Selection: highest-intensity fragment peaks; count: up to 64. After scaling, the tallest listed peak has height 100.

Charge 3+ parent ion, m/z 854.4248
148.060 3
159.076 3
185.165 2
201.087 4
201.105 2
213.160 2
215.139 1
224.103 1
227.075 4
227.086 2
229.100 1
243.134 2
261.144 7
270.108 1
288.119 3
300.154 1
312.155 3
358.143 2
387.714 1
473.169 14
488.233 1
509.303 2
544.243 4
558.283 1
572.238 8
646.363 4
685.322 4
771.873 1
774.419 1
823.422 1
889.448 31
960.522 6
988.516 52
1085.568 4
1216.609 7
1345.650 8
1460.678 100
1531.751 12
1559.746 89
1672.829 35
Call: [TMTpro]-GFHQDVPMEDVIIESAEVIE
Conf.: 0.90
Modifications: a TMTpro tag on the N-terminus; Formula: C107[13C]7H178N24[15N]2O38S; Calculated monoisotopic mass: 2560.2692 Da; Precursor error: -6.5 ppm; Cleavages seen: 13 of 19; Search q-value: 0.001; Precursor neutral mass: 2560.253 Da
Annotation:
* 148.060 = y1
* 159.076 = SA internal
* 185.165 = VI-CO internal
* 201.087 = AE internal
* 201.105 = PM-CO internal
* 213.160 = VI internal
* 229.100 = PM internal
* 243.134 = y2-H2O
* 261.144 = y2
* 270.108 = ESA-H2O internal
* 288.119 = ESA internal
* 300.154 = AEV internal
* 312.155 = DVP internal
* 358.143 = PME internal
* 387.714 = b4++
* 473.169 = PMED internal
* 509.303 = b2
* 572.238 = PMEDV internal
* 646.363 = b3
* 685.322 = PMEDVI internal
* 774.419 = b4
* 889.448 = b5
* 960.522 = a6
* 988.516 = b6
* 1085.568 = b7
* 1216.609 = b8
* 1345.650 = b9
* 1460.678 = b10
* 1531.751 = a11
* 1559.746 = b11
* 1672.829 = b12

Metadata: The proteins had been digested by trypsin. Measurements were performed with Orbitrap Exploris 480 as the instrument. Fragment m/z values are singly charged equivalents where a charge could be assigned, and as recorded otherwise.